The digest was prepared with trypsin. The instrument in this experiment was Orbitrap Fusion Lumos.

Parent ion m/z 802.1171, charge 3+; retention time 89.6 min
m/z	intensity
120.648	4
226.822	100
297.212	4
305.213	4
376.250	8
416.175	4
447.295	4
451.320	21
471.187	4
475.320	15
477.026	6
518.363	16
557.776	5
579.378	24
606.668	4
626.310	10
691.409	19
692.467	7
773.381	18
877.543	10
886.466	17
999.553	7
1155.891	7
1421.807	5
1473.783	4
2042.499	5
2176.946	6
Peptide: (+304.21)-AVC(+47.98)FLLIDAQTGQIQK(+304.21) (prob. 90%)
Formula: C94[13C]14H180N22[15N]4O32S; Theoretical neutral mass: 2403.3329 Da; Precursor mass error: -1.4 ppm; Backbone bonds with an ion: 10 of 15; Protein match: beta-lactamase (Bd3212, Q6MIE8)
Explained peaks: y2+ (579.378) | y1+ (451.320) | b4+ (773.381) | b5+ (886.466) | b2+ (475.320) | y5+ (877.543) | b3+ (626.310) | b1+ (376.250) | y3+ (692.467) | b6+ (999.553) | intact tag (305.213) | int DAQT (416.175)